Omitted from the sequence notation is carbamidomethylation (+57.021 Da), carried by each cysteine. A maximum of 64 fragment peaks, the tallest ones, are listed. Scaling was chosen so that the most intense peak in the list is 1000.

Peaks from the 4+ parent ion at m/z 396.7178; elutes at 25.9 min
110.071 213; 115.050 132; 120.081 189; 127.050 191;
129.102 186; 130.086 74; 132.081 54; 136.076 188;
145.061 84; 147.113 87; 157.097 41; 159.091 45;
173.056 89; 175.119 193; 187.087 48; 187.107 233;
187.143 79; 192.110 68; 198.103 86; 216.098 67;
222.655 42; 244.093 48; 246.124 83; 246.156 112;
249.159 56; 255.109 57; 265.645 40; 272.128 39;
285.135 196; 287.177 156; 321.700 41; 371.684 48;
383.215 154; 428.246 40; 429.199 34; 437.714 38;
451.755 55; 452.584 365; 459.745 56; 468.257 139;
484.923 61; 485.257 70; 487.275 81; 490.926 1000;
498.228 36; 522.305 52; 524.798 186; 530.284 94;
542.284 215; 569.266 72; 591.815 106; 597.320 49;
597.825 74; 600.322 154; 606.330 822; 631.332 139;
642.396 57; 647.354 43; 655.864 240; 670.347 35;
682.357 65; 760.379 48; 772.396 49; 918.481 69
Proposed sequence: IDRPEAISEERLR [99%]
Mods: none | Theoretical neutral mass: 1582.8427 Da | Precursor mass error: -0.4 ppm | Bonds covered: 8 of 12 | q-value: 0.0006 | Order not shown by the fragments: P4-E5, I7-E9, R11-L12
Marked peaks:
175.119: y1
222.655: y3++
287.177: y4++
451.755: y7++
452.584: y11+++
487.275: y8++
490.926: y12+++
498.228: internal DRPE
600.322: y10++
682.357: b6
772.396: y6-NH3

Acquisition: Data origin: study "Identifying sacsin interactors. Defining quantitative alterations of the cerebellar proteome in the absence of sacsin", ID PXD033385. The study's record names Homo sapiens and Mus musculus. Conditions of this sample: strain: C57BL/6; material: cerebellum; genotype: wild type; extract: whole tissue lysate (8 M urea); method: Orbitrap Exploris 480. Cleavage enzyme: trypsin. The spectra were recorded with HCD fragmentation.